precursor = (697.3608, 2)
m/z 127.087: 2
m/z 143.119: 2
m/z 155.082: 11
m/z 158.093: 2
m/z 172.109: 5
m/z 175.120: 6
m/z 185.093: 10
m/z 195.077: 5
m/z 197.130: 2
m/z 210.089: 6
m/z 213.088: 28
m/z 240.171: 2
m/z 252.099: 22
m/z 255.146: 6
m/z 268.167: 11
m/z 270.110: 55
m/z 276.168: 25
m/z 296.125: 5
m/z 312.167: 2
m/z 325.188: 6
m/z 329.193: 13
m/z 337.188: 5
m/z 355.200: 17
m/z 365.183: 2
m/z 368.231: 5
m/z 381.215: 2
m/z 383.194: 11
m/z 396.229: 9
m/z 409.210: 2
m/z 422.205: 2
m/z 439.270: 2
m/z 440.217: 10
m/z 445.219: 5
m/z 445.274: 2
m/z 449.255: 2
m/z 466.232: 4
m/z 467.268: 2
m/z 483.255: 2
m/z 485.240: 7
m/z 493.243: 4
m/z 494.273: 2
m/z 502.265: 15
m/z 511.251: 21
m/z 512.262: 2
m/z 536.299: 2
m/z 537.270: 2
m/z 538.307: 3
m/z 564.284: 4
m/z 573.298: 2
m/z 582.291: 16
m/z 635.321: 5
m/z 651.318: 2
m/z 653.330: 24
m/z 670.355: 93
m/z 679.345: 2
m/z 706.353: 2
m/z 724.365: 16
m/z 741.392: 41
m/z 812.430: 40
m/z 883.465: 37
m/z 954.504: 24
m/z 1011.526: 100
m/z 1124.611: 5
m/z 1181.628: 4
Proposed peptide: DPGLGAAAAPAPETR 99%
Theoretical neutral mass: 1392.6997 Da; Explained intensity: 88%; Protein: Ras-related protein Rab-32 (RAB32, Q13637); Location: 8-22; Organism: Homo sapiens; Order not fixed by the main ion series: D1-P2, P12-E13
Peaks accounted for: 1011.526 (y11), 670.355 (y6), 270.110 (b3), 741.392 (y7), 812.430 (y8), 883.465 (y9), 213.088 (b2), 276.168 (y2), 653.330 (b8), 954.504 (y10), 252.099 (b3-H2O), 511.251 (b6), 355.200 (a4), 724.365 (b9), 582.291 (b7), 502.265 (y4), 268.167 (int. PGL), 155.082 (int. PG), 383.194 (b4), 440.217 (b5), 185.093 (a2), 485.240 (y4-NH3), 175.120 (y1), 325.188 (int. PGLG), 195.077 (b2-H2O), 635.321 (b8-H2O), 337.188 (int. APAP), 1124.611 (y12), 1181.628 (y13), 564.284 (b7-H2O), 493.243 (b6-H2O), 365.183 (b4-H2O), 422.205 (b5-H2O), 573.298 (y5), 706.353 (b9-H2O), 127.087 (int. PG-CO), 483.255 (a6), 158.093 (y1-NH3)

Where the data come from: The sample comes from Homo sapiens. Fragmentation technique: HCD.